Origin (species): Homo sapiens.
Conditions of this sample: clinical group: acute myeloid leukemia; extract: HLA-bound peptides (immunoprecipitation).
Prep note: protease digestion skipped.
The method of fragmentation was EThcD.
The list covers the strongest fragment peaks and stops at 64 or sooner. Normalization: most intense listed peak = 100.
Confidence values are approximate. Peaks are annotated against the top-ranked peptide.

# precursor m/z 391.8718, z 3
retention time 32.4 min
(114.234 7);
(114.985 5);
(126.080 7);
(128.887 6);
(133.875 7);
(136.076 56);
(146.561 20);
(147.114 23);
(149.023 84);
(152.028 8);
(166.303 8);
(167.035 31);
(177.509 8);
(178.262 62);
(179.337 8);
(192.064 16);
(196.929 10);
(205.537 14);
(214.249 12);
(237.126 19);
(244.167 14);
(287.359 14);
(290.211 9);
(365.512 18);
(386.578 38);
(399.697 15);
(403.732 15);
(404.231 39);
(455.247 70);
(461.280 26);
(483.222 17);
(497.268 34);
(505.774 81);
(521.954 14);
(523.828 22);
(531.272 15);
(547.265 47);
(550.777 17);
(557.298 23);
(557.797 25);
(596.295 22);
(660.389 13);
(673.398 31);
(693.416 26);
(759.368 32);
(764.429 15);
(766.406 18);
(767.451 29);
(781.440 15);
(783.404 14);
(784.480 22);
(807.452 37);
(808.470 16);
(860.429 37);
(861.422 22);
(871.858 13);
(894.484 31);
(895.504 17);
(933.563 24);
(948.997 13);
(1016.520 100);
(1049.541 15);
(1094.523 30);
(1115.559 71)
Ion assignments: 455.25 y7 2+, 505.77 y8 2+, 483.22 c4, 596.30 c5, 759.37 c6, 860.43 c7, 1016.52 c8, 497.27 y8-NH3 2+, 807.45 z6+H, 894.48 z7+H, 237.13 a2, 136.08 imm. Y
Peptide call: YTSNIYTRR
Confidence: near certain, 99%
Modified residues: none
Chemical formula: C51H80N16O16
Monoisotopic mass: 1172.5938 Da
Precursor error: -0.2 ppm
Cleavages seen: 7 of 8
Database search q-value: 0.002
From protein: Ribonucleoside-diphosphate reductase large subunit (RRM1, P23921)
Position in protein: 620-628
Precursor neutral mass: 1172.594 Da
Residues the ladder does not order: S3-N4